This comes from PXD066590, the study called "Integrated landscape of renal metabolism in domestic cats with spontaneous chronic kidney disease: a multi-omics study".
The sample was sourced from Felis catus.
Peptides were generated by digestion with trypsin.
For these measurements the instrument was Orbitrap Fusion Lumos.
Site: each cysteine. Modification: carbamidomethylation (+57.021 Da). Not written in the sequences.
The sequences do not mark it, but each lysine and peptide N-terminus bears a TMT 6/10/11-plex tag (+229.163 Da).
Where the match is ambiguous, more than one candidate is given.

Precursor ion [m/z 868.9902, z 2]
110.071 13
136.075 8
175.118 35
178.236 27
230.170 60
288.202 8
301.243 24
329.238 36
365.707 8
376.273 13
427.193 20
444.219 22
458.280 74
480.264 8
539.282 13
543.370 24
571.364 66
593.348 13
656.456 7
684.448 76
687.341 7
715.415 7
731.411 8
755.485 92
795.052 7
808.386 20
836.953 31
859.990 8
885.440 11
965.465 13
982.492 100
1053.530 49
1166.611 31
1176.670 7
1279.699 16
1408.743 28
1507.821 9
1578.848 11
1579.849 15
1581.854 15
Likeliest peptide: VEILAPPTGSVPGDR
Match probability: 0.99
Lower-ranked matches: none in contention
Molecular formula: C74[13C]4H130N19[15N]O24
Calculated mass: 1735.9671 Da
Precursor error: -0.7 ppm
Matched intensity: 79%
Cleavages seen: 9 of 14
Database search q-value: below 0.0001
From protein: tRNA-binding domain-containing protein (AIMP1, A0ABI7ZJ97)
Position in protein: 242-256
Organism: Felis catus
Identified fragments: 175.118 (y1), 444.219 (y4), 687.341 (y7), 885.440 (y9), 982.492 (y10), 1053.530 (y11), 1166.611 (y12), 1279.699 (y13), 1408.743 (y14), 329.238 (b1), 458.280 (b2), 571.364 (b3), 684.448 (b4), 755.485 (b5), 427.193 (y4-NH3), 965.465 (y10-NH3), 1176.670 (b10-H2O), 301.243 (a1), 543.370 (a3), 656.456 (a4), 859.990 (prec-H2O^2+), 539.282 (internal-PPTGSV), 230.170 (cleaved tag)